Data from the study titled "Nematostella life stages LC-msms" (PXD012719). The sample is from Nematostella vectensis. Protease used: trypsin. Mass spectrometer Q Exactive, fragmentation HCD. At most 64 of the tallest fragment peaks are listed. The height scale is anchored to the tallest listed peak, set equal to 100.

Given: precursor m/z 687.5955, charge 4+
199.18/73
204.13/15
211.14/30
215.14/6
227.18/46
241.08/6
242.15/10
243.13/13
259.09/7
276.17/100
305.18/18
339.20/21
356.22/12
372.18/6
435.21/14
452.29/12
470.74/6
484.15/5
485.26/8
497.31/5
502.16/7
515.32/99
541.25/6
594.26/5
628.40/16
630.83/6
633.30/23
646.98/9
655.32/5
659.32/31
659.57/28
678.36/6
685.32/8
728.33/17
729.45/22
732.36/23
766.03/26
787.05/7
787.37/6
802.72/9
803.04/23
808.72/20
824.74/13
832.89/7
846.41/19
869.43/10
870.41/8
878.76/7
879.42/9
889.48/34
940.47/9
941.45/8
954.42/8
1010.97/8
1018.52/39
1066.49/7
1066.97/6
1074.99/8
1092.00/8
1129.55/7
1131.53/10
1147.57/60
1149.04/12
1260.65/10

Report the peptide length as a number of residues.
The peptide is 24 residues long.

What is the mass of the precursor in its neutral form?
(m/z − 1.00728) × 4 = 2746.353 Da.

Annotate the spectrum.
276.17 = y2; 633.30 = y5; 732.36 = y6; 869.43 = y7; 435.21 = y7(2+); 940.47 = y8; 470.74 = y8(2+); 646.98 = y17(3+); 685.32 = y18(3+); 1092.00 = y19(2+); 728.33 = y19(3+); 766.03 = y20(3+); 808.72 = y21(3+); 846.41 = y22(3+); 878.76 = y23(3+); 659.32 = y23(4+); 211.14 = b2; 452.29 = b4; 824.74 = b22(3+); 339.20 = internal PLQ; 659.57 = y23(4+) M+1

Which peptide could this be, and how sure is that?
LPLQIEDASRPETDELAHVNQDTR - 0.99